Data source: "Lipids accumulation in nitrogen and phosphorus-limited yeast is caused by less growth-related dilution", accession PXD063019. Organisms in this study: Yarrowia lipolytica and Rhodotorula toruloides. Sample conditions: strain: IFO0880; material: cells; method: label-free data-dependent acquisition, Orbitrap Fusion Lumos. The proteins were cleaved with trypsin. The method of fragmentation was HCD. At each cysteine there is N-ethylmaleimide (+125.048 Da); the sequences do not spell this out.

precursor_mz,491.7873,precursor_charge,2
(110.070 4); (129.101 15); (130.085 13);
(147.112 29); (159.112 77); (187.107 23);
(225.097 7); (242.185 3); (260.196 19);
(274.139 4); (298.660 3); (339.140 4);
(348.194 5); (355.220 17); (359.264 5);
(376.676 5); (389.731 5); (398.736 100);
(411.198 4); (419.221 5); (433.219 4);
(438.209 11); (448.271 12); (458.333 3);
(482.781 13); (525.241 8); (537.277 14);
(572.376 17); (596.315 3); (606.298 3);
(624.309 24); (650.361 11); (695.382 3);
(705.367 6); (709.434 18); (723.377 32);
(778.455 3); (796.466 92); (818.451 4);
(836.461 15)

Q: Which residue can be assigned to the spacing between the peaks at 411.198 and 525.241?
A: The gap amounts to 114.043; the matching residue is asparagine (N) at residue mass 114.043.

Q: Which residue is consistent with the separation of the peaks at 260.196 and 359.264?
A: Between the peaks lies a gap of 99.068, matching valine (V), for which the residue mass is 99.068.

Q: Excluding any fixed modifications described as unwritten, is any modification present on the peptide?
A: Negative.

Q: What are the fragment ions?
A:
147.112	y1
260.196	y2
359.264	y3
458.333	y4
572.376	y5
709.434	y6
355.220	y6++
796.466	y7
398.736	y7++
448.271	y8++
187.107	b2
274.139	b3
411.198	b4
525.241	b5
624.309	b6
723.377	b7
836.461	b8
129.101	y1-H2O
130.085	y1-NH3
242.185	y2-H2O
778.455	y7-H2O
389.731	y7-H2O++
606.298	b6-H2O
705.367	b7-H2O
818.451	b8-H2O
159.112	a2
596.315	a6
695.382	a7
482.781	prec-H2O++
225.097	int(SH)
339.140	int(SHN)
438.209	int(VSHN)
110.070	Imm-H

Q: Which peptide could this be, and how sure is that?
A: SVSHNVVLK - confident, 99%

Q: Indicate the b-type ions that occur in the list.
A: b2, b3, b4, b5, b6, b7 and b8.

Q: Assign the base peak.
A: The peak at m/z 398.736 is assigned to y7++, which represents the last 7 residues (SHNVVLK), charge 2+.

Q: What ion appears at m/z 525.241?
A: m/z 525.241 is b5: the first 5 residues (SVSHN), charge 1+.

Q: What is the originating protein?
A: Aminoimidazole ribonucleotide synthetase (FGENESH: predicted gene_5.449, A0A0K3CDP7, Rhodotorula toruloides), residues 149 to 157.